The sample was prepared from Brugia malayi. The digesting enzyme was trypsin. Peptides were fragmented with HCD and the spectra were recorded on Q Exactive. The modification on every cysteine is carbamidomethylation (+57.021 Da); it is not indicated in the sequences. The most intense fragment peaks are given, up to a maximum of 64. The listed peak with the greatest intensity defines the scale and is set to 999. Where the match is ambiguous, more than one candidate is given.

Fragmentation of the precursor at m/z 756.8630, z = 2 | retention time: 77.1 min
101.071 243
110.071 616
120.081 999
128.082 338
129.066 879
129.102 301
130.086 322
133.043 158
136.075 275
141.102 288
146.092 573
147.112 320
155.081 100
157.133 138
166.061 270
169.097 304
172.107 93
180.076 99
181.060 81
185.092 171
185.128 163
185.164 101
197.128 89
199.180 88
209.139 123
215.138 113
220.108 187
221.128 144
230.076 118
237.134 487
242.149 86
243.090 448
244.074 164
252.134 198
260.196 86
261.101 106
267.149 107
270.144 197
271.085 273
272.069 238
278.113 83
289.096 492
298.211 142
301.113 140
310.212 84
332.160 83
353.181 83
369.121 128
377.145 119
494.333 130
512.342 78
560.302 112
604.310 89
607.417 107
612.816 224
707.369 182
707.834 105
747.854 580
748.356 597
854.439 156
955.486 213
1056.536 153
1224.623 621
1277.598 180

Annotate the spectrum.
mz,ion
147.112,y1
260.196,y2
560.302,y5
707.369,y6
854.439,y7
955.486,y8
1056.536,y9
1224.623,y11
612.816,y11^2+
289.096,b2
129.102,y1-H2O
130.086,y1-NH3
271.085,b2-H2O
272.069,b2-NH3
369.121,b3-NH3
101.071,a1
261.101,a2
747.854,precursor-H2O^2+
141.102,internal PA-CO
157.133,internal AI-CO
169.097,internal PA
185.128,internal AI
230.076,internal ND
252.134,internal PAT-H2O
270.144,internal PAT
301.113,internal NDA
377.145,internal FND
120.081,F immonium
133.043,C(cam) immonium
748.356,precursor-H2O^2+ 13C

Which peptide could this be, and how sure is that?
QCPATTFFNDAIK (confidence 0.99)